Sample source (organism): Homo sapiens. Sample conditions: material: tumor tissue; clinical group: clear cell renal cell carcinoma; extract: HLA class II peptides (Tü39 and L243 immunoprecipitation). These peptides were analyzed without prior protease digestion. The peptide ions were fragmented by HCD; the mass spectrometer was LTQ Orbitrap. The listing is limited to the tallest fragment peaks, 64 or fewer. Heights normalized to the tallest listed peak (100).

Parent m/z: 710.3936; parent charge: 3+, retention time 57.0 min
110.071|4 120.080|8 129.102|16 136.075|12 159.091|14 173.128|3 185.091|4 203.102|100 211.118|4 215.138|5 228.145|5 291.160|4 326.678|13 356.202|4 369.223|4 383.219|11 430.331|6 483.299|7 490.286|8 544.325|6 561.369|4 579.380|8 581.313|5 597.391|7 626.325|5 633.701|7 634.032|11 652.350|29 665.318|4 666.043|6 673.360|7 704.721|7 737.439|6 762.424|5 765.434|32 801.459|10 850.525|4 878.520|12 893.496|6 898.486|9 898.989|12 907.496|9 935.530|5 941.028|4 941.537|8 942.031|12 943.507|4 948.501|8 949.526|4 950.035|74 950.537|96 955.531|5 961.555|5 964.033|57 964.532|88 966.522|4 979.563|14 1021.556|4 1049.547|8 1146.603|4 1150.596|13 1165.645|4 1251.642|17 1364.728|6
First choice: ARQPQAIITWYKRGGSLPS (confidence 99%)
Modifications: none
Elemental formula: C96H153N29O26
Calculated mass: 2128.1542 Da
Precursor error: +2.3 ppm
Share of listed intensity explained: 60%
Backbone bonds with an ion: 12 of 18
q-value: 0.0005
Taxon: Homo sapiens
Precursor neutral mass: 2128.159 Da
Order taken from the database: A1-R2, P4-Q5, R13-S16, P18-S19
Peak labels:
- y2, 203.102
- b17 2+ isotope, 964.532
- b17 2+, 964.033
- b7, 765.434
- b6, 652.350
- y11, 1251.642
- imm. W, 159.091
- b9, 979.563
- y10, 1150.596
- b6 2+, 326.678
- b8, 878.520
- b16-H2O 2+ isotope, 898.989
- imm. Y, 136.075
- b7 2+, 383.219
- y8, 801.459
- b16 2+, 907.496
- b16-H2O 2+, 898.486
- b9 2+, 490.286
- y7, 673.360
- precursor-NH3 3+, 704.721
- y12, 1364.728
- a7, 737.439
- b9-H2O, 961.555
- IT internal, 215.138
- b5, 581.313
- y11 2+, 626.325
- b2, 228.145
- b3, 356.202
- b2-NH3, 211.118
- y2-H2O, 185.091
- b10, 1165.645
- a8, 850.525
- b5 2+, 291.160